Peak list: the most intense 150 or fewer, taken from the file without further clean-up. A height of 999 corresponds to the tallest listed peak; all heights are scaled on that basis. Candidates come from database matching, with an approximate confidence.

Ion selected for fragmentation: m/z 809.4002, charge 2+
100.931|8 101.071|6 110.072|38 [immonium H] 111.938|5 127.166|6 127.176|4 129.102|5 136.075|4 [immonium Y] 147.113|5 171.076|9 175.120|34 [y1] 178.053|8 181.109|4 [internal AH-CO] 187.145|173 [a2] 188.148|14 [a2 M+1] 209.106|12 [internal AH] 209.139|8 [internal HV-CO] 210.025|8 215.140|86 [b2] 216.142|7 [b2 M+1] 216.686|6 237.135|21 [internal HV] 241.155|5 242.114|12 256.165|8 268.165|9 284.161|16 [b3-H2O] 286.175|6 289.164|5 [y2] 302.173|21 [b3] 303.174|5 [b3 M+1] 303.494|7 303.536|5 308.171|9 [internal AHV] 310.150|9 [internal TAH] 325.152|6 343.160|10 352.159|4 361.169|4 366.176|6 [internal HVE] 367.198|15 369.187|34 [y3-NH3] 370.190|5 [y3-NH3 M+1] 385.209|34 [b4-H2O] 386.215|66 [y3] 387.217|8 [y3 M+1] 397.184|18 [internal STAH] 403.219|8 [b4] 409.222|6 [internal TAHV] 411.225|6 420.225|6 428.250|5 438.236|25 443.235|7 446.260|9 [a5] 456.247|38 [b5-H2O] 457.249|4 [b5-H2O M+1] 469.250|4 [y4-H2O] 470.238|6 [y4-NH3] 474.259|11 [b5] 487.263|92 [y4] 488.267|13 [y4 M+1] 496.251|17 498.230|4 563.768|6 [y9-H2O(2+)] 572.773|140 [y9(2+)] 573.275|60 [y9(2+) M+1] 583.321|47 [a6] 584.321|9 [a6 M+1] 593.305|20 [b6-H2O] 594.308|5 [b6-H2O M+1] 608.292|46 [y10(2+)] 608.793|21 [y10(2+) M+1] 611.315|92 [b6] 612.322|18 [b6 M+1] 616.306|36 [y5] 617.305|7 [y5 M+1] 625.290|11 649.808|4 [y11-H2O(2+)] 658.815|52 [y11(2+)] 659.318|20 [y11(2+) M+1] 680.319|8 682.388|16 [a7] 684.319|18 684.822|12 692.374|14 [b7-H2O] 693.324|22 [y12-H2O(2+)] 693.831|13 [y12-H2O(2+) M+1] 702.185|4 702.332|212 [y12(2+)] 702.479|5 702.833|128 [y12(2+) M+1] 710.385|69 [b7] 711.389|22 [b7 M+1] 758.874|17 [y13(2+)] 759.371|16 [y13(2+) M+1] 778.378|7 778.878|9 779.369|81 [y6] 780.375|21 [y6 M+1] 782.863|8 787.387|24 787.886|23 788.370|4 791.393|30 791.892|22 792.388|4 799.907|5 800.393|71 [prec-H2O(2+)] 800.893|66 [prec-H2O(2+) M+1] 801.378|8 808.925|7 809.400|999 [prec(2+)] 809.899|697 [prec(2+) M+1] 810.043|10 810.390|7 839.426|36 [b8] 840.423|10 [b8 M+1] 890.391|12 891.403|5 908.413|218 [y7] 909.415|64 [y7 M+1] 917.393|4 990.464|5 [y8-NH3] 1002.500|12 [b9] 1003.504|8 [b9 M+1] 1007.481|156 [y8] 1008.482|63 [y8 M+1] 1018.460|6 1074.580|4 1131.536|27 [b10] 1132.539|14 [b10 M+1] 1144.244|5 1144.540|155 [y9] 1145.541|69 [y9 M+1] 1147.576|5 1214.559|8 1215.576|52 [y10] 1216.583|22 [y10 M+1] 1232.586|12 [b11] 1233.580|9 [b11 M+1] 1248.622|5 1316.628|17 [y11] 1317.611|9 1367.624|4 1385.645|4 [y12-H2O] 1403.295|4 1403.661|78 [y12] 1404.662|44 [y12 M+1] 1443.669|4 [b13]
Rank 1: TISTAHVEYETPNR
Chance of being right: 0.99
Not ruled out: n/a
Elemental formula: C69H108N20O25 | Theoretical neutral mass: 1616.7794 Da | Mass error: +4.0 ppm | Explained intensity: 90% | Backbone bonds with an ion: 13 of 13 | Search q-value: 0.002 | Observed mass: 1616.786 Da | Order taken from the database: none

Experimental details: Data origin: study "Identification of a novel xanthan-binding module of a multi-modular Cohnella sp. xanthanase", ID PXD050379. The sample was taken from Cohnella sp. Experimental condition: strain: 56 VKM B-36720; genome: JAZDQE000000000; material: culture supernatant (secretome); extract: in-gel tryptic digest. Proteolysis: trypsin. Fragmentation: HCD; instrument: Q Exactive HF.